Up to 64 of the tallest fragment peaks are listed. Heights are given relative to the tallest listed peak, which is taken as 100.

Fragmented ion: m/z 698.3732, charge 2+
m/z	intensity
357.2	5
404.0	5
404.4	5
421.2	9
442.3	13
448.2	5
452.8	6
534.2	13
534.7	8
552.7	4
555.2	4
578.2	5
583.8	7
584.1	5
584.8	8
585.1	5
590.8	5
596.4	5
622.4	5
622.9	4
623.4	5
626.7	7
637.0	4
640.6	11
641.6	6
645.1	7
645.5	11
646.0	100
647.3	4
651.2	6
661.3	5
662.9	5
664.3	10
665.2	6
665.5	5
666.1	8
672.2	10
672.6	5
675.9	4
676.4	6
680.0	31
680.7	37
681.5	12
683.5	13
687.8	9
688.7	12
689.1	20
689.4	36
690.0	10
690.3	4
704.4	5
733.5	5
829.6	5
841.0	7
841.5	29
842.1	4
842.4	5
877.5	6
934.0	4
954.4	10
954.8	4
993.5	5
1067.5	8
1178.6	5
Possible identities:
1) GSAILIHGQDQTR (confidence 99%)
Modified residues: none; Calculated mass: 1394.7266 Da; Intensity explained: 22%; Bond coverage: 7 of 12; Precursor neutral mass: 1394.732 Da
Assignments:
357.2	5	?
404.0	5	?
404.4	5	y3
421.2	9	y7(2+)
442.3	13	b5
448.2	5	?
452.8	6	?
534.2	13	y9(2+)
534.7	8	?
552.7	4	?
555.2	4	b6
578.2	5	?
583.8	7	?
584.1	5	?
584.8	8	?
585.1	5	?
590.8	5	?
596.4	5	?
622.4	5	?
622.9	4	?
623.4	5	?
626.7	7	?
637.0	4	?
640.6	11	?
641.6	6	?
645.1	7	?
645.5	11	?
646.0	100	?
647.3	4	y5
651.2	6	?
661.3	5	?
662.9	5	?
664.3	10	?
665.2	6	?
665.5	5	?
666.1	8	?
672.2	10	?
672.6	5	?
675.9	4	?
676.4	6	?
680.0	31	?
680.7	37	?
681.5	12	?
683.5	13	?
687.8	9	?
688.7	12	?
689.1	20	?
689.4	36	p-H2O(2+)
690.0	10	?
690.3	4	?
704.4	5	y6
733.5	5	?
829.6	5	?
841.0	7	?
841.5	29	y7
842.1	4	?
842.4	5	?
877.5	6	b9
934.0	4	?
954.4	10	y8
954.8	4	?
993.5	5	?
1067.5	8	y9
1178.6	5	?

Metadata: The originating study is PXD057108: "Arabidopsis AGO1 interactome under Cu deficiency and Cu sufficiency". This sample is of Arabidopsis thaliana origin. Recorded for this sample: strain: Col-0; material: seedlings; time: 12 days growth; extract: Strep-Tactin affinity purification of TST-AGO1 complexes. Digestion enzyme: trypsin. Fragmentation: CID; instrument: Orbitrap Fusion. Fragment masses are of low resolution, good to about 0.5 m/z.